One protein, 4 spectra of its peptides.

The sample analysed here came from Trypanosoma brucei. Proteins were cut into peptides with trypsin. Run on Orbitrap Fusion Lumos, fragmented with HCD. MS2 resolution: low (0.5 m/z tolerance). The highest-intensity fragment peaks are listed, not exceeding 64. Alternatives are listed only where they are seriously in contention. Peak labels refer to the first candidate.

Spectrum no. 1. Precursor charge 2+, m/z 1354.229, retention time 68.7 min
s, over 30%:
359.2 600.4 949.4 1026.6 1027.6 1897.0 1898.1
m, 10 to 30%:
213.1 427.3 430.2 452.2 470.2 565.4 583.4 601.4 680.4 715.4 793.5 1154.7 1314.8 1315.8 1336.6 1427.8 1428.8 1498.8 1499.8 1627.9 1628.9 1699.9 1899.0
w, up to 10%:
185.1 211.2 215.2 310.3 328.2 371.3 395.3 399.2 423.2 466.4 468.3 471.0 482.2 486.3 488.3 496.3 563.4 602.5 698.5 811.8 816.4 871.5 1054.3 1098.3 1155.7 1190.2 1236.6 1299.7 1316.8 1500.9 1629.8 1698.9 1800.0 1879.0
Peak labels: 359.2 [y3+ +PSR]; 430.2 [y4+ +A]; 600.4 [y6+ +GL]; 715.4 [y7+ +D]; 816.4 [y8+ +T]; 1026.6 [y10+ +PL]; 1154.7 [y11+ +Q]; 1314.8 [y12+ +C[Carbamidomethyl]]; 1427.8 [y13+ +L]; 1498.8 [y14+ +A]; 1627.9 [y15+ +E]; 1698.9 [y16+ +A]; 1800.0 [y17+ +T]; 1897.0 [y18+ +P]; 949.4 [y18++]; 1054.3 [y20++ +PI]; 213.1 [b2+ +VL]; 427.3 [b4+ +LT]; 601.4 [b6+ +SS]; 698.5 [b7+ +P]; 1879.0 [y18-H2O+]; 496.3 [b5-H2O+]; 680.4 [b7-H2O+]; 793.5 [b8-H2O+]; 185.1 [a2+]; 399.2 [a4+]; 486.3 [a5+]; 583.4 [b6-H2O+ or y6-NH3+]; 602.5 [b6+ M+1]; 1027.6 [y10+ M+1]; 1155.7 [y11+ M+1]; 1315.8 [y12+ M+1]; 1428.8 [y13+ M+1]; 1699.9 [y16+ M+1]; 1898.1 [y18+ M+1]
Candidate: VLLTSSPIPTAEALC[Carbamidomethyl]QPLTDGLAPSR - very high

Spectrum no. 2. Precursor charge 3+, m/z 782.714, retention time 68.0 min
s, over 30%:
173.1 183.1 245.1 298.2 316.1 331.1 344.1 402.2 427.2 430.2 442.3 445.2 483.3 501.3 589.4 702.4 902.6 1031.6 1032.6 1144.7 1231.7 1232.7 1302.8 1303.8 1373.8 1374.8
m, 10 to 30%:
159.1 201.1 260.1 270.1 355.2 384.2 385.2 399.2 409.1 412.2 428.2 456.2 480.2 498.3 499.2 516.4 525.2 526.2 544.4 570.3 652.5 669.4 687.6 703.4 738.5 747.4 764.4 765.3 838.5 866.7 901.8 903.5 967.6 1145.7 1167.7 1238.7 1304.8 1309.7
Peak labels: 355.2 [y3+ +HAK]; 442.3 [y4+ +S]; 589.4 [y5+ +M[Oxidation]]; 702.4 [y6+ +L]; 902.6 [y8+ +SL]; 1031.6 [y9+ +E]; 1144.7 [y10+ +L]; 1231.7 [y11+ +S]; 1302.8 [y12+ +A]; 1373.8 [y13+ +A]; 687.6 [y13++]; 866.7 [y17++]; 901.8 [y18++ +A]; 201.1 [b2+ +EA]; 316.1 [b3+ +D]; 445.2 [b4+ +E]; 544.4 [b5+ +V]; 183.1 [b2-H2O+]; 298.2 [b3-H2O+]; 427.2 [b4-H2O+]; 526.2 [b5-H2O+]; 173.1 [a2+]; 516.4 [y9++ or a5+]; 428.2 [b4-H2O+ M+1]; 703.4 [y6+ M+1]; 903.5 [y8+ M+1]; 1032.6 [y9+ M+1]; 1145.7 [y10+ M+1]; 1232.7 [y11+ M+1]; 1303.8 [y12+ M+1]; 1374.8 [y13+ M+1]
Candidate: EADEVASGDVAASLESLLM[Oxidation]SHAK - very high

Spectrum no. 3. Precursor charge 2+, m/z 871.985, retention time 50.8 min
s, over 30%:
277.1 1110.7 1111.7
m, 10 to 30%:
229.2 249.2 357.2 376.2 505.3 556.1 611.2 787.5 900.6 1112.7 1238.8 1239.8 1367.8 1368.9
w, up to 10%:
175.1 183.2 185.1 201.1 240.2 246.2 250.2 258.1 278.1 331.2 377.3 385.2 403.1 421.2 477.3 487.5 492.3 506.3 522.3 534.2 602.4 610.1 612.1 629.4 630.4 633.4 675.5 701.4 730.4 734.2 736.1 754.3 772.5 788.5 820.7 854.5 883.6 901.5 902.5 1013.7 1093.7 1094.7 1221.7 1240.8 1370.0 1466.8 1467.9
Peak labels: 175.1 [y1+ +R]; 246.2 [y2+ +A]; 492.3 [y4+ +FV]; 629.4 [y5+ +H]; 787.5 [y7+ +GT]; 900.6 [y8+ +L]; 1110.7 [y10+ +PI]; 556.1 [y10++]; 1238.8 [y11+ +Q]; 1367.8 [y12+ +E]; 1466.8 [y13+ +V]; 734.2 [y13++]; 277.1 [b2+ +YL]; 376.2 [b3+ +V]; 505.3 [b4+ +E]; 633.4 [b5+ +Q]; 229.2 [y2-NH3+]; 883.6 [y8-NH3+]; 1093.7 [y10-NH3+]; 1221.7 [y11-NH3+]; 249.2 [a2+]; 477.3 [a4+]; 377.3 [b3+ M+1]; 506.3 [b4+ M+1]; 630.4 [y5+ M+1]; 788.5 [y7+ M+1]; 901.5 [y8+ M+1]; 1094.7 [y10-NH3+ M+1]; 1111.7 [y10+ M+1]; 1239.8 [y11+ M+1]; 1467.9 [y13+ M+1]
Candidate: YLVEQPILGTHFVAR - very high

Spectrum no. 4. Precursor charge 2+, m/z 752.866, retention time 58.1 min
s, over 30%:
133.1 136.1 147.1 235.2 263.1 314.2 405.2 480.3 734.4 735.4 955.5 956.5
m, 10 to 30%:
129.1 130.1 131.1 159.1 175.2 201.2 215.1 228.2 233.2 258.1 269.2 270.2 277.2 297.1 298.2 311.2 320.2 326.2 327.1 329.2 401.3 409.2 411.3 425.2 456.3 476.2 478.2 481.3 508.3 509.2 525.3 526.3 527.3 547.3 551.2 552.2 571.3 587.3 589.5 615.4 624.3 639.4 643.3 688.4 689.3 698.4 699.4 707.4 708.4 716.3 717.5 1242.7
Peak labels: 147.1 [y1+ +K]; 409.2 [y3+ +FD]; 480.3 [y4+ +A]; 551.2 [y5+ +A]; 698.4 [y6+ +F]; 955.5 [y8+ +PC[Carbamidomethyl]]; 478.2 [y8++]; 1242.7 [y11+ +SSL]; 263.1 [b2+ +VY]; 129.1 [y1-H2O+]; 130.1 [y1-NH3+]; 235.2 [a2+]; 136.1 [immonium Y]; 956.5 [y8+ M+1]
Candidate: VYSSLPC[Carbamidomethyl]FAAFDK - very high

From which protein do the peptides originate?
REH2 DRSM domain-containing protein (Tb03.26J7.370, Q580M1).